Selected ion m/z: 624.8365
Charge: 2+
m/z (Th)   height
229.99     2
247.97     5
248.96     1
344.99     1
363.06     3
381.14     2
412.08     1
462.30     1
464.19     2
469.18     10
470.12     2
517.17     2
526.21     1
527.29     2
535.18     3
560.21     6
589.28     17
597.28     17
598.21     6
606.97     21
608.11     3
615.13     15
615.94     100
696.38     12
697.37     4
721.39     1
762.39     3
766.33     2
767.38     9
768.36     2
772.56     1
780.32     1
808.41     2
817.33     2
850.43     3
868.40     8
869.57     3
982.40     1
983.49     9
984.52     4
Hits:
1) EK(+8)DTAVQGNIR(+10) [very strong]
Mods: a heavy SILAC label on K2 and a heavy SILAC label on R11 | Molecular formula: C38[13C]12H87N11[15N]6O19 | Monoisotopic mass: 1247.6589 Da | Precursor error: -0.3 ppm | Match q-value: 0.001 | Neutral mass: 1247.658 Da | Order not shown by the fragments: G8-R11
Fragment assignments:
mz,ion
469.18,y4
597.28,y5
696.38,y6
767.38,y7
868.40,y8
983.49,y9
560.21,y10++
381.14,b3
780.32,b7
850.43,y8-H2O
247.97,b2-H2O
363.06,b3-H2O
464.19,b4-H2O
535.18,b5-H2O
762.39,b7-H2O
615.94,prec-H2O++
470.12,y4 isotope
598.21,y5 isotope
697.37,y6 isotope
768.36,y7 isotope
869.57,y8 isotope
984.52,y9 isotope

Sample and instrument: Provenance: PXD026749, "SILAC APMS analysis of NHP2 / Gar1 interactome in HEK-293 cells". Sample origin: Homo sapiens. Sample conditions: strain: HEK293 Flp-In T-REx; material: GFP-Trap immunoprecipitate from whole-cell extract; treatment: doxycycline induction of GFP-tagged bait; time: 3 h induction; extract: SDS-PAGE gel slices, in-gel trypsin digest; mixed silac conditions: parental control cells (light), GFP-NHP2 (medium), GFP-GAR1 (heavy). Cleaved with trypsin. What were the spectra measured on? LTQ Orbitrap Elite. Fragment tolerance: 0.5 m/z.